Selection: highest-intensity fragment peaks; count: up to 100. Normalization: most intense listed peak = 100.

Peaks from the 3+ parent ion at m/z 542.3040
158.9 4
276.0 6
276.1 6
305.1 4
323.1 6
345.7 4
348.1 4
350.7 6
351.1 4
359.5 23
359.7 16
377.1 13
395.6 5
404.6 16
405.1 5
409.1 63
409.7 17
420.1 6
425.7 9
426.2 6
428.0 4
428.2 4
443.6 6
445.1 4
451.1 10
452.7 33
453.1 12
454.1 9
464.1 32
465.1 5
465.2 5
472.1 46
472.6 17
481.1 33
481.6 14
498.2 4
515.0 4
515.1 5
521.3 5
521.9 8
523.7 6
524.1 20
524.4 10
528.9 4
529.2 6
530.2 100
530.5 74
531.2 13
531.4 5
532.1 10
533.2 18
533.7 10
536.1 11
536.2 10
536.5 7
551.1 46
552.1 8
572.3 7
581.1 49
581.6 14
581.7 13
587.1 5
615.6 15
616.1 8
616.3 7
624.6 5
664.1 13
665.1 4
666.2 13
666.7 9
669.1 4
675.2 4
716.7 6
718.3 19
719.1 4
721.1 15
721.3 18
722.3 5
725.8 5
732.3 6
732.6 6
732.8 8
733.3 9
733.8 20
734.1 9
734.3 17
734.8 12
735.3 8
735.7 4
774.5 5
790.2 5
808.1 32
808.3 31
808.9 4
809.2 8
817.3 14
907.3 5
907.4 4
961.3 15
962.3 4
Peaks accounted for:
276.0 y2
377.1 y3
464.1 y4
551.1 y5
664.1 y6
721.3 y7
808.1 y8
404.6 y8^2
907.3 y9
718.3 b3
817.3 b4
409.1 b4^2
452.7 b5^2
961.3 b6
481.1 b6^2
581.1 b8^2
675.2 b10^2
515.1 b2-17
472.1 b6-18^2
666.2 b10-18^2
536.2 parent-18^3
158.9 immonium W
465.1 y4 isotope
552.1 y5 isotope
665.1 y6 isotope
722.3 y7 isotope
962.3 b6 isotope
Peptide call: [+304.2071]-NLWVSGLSSTTR
Match probability: 99%
Could also be: nothing close
Modifications: a TMTpro tag on the N-terminus | Calculated mass: 1623.8905 Da | Error: -0.2 ppm | Intensity explained: 39% | Bond coverage: 8 of 11 | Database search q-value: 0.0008 | Taxon: Homo sapiens | Order taken from the database: N1-W3, T11-R12

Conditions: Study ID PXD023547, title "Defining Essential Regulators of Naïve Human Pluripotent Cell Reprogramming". Taxon: Homo sapiens. Experimental condition: material: pluripotent stem cell chromatin; extract: anti-PCGF3+5 chromatin immunoprecipitation (RIME). The protease here was trypsin. Which instrument and fragmentation? Orbitrap Fusion Lumos and CID. Low-resolution MS/MS; allow 0.5 m/z on fragment masses.